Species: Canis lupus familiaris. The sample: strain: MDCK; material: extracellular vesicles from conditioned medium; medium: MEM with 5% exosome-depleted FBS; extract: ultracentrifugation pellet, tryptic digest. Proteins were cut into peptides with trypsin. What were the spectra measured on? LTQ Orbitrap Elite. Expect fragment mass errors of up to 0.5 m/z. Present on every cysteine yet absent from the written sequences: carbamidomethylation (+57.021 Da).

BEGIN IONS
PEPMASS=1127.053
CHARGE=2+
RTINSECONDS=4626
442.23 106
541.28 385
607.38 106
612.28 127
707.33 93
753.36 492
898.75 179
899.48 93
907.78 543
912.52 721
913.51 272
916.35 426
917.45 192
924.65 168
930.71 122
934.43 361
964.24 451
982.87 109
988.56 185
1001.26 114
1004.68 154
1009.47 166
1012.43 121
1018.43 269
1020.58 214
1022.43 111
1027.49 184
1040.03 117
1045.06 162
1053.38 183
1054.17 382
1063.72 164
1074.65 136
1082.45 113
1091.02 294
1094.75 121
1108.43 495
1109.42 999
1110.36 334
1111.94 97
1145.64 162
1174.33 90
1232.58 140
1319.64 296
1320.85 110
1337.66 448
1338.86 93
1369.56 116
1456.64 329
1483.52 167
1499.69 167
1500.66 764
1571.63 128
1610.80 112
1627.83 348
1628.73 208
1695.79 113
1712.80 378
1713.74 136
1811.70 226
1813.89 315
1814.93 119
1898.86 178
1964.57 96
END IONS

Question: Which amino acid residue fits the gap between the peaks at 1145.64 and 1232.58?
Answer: The gap amounts to 86.94; the matching residue is serine (S) at residue mass 87.03.

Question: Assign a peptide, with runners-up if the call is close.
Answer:
1. NVIIWGNHSSTQYPDVSHAK [99%]

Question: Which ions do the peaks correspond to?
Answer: y4 at 442.23, y5 at 541.28, y7 at 753.36, y8 at 916.35, y10 at 1145.64, y11 at 1232.58, y12 at 1319.64, y13 at 1456.64, y15 at 1627.83, y16 at 1813.89, y16 2+ at 907.78, y17 2+ at 964.24, y18 2+ at 1020.58, b8 at 934.43, b10 at 1108.43, b12 at 1337.66, b13 at 1500.66, b15 at 1712.80, b16 at 1811.70, b17 at 1898.86, b18 2+ at 1018.43, b19 2+ at 1054.17, y8-NH3 at 899.48, y9-NH3 at 1027.49, b15-NH3 at 1695.79, y15 M+1 at 1628.73, b15 M+1 at 1713.74, y16 M+1 at 1814.93

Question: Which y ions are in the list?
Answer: y4, y5, y7, y8, y10, y11, y12, y13, y15, y16, y17 and y18.

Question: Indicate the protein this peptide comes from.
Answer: Malate dehydrogenase 1 (MDH1, A0A8I3P822), residues 180 to 199.

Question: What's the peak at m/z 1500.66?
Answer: What appears at m/z 1500.66 is b13, namely the first 13 residues (NVIIWGNHSSTQY), charge 1+.